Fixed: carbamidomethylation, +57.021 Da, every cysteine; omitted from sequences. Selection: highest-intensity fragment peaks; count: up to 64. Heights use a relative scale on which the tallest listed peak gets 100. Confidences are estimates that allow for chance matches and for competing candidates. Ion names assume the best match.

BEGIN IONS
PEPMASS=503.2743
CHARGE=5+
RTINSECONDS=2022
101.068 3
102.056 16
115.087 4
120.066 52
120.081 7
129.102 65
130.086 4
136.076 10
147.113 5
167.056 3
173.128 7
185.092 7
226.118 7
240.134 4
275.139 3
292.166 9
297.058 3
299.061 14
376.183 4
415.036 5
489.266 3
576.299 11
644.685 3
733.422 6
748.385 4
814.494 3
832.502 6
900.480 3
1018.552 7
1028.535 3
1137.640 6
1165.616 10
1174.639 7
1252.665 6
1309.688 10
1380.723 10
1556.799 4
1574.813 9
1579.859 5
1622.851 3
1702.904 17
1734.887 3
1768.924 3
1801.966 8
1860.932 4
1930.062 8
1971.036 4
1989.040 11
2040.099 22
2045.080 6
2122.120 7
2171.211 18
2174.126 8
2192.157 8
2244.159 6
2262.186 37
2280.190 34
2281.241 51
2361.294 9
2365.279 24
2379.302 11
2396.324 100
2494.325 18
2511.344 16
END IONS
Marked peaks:
120.07  y1 +T
292.17  b2 +YK
733.42  b6
832.50  b7 +V
1018.55  b9 +GE
1165.62  b10 +F
1252.67  b11 +S
1309.69  b12 +G
1380.72  b13 +A
1622.85  b15 +NK
2122.12  b19
2280.19  b21 +AS
102.06  y1-H2O
275.14  b2-NH3
814.49  b7-H2O
1734.89  b16-NH3
2262.19  b21-H2O
1137.64  a10
120.08  immonium F
136.08  immonium Y
Ranking:
1) YKKGQKVGEFSGANKEKLEASIT (firm)
Modified residues: none
Elemental formula: C111H182N30O36
Theoretical neutral mass: 2511.3333 Da
Error: +0.7 ppm
Cleavages seen: 12 of 22
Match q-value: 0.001
Protein: Thioredoxin (Txn, P10639)
Location: 80-102
Stretches of unproven order: Y1-K2, K3-K6, G8-E9, N14-K15, E16-E19, A20-S21

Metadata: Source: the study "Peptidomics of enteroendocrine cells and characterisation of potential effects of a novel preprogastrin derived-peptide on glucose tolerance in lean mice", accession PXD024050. Taxonomy: Mus musculus. Which protease was used? None; the peptides were measured undigested. The measurements were made on Q Exactive.